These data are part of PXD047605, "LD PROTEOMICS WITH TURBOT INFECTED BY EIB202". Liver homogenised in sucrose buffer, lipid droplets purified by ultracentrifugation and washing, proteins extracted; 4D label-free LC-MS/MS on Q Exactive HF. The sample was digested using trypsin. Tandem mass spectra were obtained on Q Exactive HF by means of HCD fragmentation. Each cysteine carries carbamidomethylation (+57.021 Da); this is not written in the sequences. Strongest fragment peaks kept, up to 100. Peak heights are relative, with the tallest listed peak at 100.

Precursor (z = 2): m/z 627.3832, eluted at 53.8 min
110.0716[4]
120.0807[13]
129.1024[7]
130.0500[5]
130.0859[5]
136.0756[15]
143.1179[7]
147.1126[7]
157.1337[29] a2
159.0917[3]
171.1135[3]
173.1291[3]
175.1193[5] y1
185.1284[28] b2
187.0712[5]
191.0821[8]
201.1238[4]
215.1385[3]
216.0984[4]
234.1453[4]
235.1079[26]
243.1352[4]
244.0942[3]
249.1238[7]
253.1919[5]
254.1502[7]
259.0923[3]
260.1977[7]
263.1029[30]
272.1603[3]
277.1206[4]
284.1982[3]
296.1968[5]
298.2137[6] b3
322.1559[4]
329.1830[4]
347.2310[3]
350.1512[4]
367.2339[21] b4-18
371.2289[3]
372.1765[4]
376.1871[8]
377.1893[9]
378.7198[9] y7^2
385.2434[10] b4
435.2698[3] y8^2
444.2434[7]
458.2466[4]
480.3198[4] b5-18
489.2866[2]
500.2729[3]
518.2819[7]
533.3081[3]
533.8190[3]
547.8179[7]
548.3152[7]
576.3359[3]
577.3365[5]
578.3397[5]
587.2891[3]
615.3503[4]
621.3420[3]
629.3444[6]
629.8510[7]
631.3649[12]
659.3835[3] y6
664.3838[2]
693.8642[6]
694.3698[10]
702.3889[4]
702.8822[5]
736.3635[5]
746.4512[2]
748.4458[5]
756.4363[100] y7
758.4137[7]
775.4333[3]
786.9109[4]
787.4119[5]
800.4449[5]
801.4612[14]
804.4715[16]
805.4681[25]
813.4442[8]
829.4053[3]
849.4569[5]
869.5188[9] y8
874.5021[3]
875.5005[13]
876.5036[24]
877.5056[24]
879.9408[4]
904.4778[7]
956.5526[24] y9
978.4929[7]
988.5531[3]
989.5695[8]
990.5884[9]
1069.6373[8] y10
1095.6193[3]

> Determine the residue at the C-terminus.
Arginine (R)

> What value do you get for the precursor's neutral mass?
1252.752 Da, i.e. (m/z − 1.00728) × 2.

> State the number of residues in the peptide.
12 residues in total.

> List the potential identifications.
ALLSLPAVQSVR
Confidence in the match: 0.99

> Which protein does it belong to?
TraB domain containing (trabd, A0A8D3ADV9), residues 338 to 349.